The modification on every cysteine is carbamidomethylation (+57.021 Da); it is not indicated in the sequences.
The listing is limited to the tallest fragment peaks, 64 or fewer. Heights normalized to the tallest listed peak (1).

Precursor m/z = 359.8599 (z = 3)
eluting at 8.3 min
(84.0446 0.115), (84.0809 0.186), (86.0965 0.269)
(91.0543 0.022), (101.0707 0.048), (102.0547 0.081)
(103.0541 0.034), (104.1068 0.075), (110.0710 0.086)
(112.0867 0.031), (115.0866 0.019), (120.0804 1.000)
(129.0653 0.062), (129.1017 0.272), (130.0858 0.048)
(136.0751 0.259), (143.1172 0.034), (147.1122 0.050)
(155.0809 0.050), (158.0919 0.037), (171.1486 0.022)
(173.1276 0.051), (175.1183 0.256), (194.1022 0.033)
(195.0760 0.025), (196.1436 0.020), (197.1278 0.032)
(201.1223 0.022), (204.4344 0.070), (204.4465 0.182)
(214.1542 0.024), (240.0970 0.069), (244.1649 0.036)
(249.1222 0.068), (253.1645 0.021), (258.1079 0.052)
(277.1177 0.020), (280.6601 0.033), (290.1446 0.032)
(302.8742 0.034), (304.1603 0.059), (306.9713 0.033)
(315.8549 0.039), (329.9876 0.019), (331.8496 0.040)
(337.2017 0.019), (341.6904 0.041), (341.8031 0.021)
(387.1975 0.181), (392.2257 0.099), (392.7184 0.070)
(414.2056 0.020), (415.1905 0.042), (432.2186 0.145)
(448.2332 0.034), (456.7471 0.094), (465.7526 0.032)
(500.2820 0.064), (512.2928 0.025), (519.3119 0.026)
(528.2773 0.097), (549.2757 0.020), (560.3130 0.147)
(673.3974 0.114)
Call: FEQLKQER
Estimated confidence: near certain, 99%
Modified residues: none; Precursor error: -3.3 ppm; Share of listed intensity explained: 58%; Bonds covered: 7 of 7; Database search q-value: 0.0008; Source protein: Polyadenylate-binding protein (Pabpc4, Q6PHQ9); Order taken from the database: none
Assignments:
- y1, 175.1183
- y2, 304.1603
- y3, 432.2186
- y4, 560.3130
- y4++, 280.6601
- y5, 673.3974
- y5++, 337.2017
- y7++, 465.7526
- b2, 277.1177
- y1-NH3, 158.0919
- y3-H2O, 414.2056
- y3-NH3, 415.1905
- y6-H2O++, 392.2257
- y6-NH3++, 392.7184
- y7-H2O++, 456.7471
- a2, 249.1222
- int(EQ-H2O), 240.0970
- int(EQ), 258.1079
- E-H2O immonium, 84.0446
- K-NH3 immonium, 84.0809
- L/I immonium, 86.0965
- Q immonium, 101.0707
- E immonium, 102.0547
- R-NH3 immonium, 112.0867
- F immonium, 120.0804

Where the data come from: Organism: Mus musculus. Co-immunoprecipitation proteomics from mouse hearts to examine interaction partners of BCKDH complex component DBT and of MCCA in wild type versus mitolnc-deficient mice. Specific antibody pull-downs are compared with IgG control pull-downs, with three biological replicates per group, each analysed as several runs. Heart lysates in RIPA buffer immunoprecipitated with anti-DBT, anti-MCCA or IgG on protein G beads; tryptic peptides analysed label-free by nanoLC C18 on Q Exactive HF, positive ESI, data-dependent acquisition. Conditions of this sample: treatment: anti-DBT antibody pull-down. The digestion used trypsin. The fragmentation method was HCD.